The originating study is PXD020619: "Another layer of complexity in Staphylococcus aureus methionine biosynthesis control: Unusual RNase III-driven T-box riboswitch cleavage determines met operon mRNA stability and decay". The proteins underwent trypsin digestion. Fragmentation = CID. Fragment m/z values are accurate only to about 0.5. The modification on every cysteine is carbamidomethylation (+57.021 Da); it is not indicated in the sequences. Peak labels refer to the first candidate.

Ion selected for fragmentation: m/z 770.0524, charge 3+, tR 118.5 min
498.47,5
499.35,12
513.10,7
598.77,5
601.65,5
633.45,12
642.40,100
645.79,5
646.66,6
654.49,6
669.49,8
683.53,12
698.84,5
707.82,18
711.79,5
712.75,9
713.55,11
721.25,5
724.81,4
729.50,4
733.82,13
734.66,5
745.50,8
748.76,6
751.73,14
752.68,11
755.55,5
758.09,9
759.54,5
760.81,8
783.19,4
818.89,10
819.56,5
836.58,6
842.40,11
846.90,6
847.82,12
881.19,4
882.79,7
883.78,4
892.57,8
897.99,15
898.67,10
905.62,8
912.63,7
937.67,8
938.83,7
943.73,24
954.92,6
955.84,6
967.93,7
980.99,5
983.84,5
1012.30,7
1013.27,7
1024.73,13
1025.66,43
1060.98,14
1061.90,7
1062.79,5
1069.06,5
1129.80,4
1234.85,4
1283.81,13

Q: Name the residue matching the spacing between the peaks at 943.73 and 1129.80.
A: For a gap of 186.07, the match is tryptophan (W), with residue mass 186.08.

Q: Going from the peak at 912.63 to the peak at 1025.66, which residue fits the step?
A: That is a gap of 113.03, so it matches leucine or isoleucine (L/I) (residue mass 113.08).

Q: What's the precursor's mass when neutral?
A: 2307.135 Da, calculated as (m/z − 1.00728) × 3.

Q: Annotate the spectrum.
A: 499.35 y4, 713.55 y6 +DV, 842.40 y7 +E, 943.73 y8 +T, 1129.80 y9 +W, 1283.81 y11 +PG, 642.40 y11++, 654.49 b5, 912.63 b7 +EE, 1025.66 b8 +L, 683.53 b11++ +PGW, 733.82 b12++ +T, 905.62 b15++ +EDV, 1013.27 b17++ +TN, 633.45 y11-H2O++, 892.57 y15-H2O++

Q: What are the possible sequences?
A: CK[Label:13C(6)15N(2)]PIFEELPGWTEDVTNVR[Label:13C(6)15N(4)]
Assignment confidence: 0.99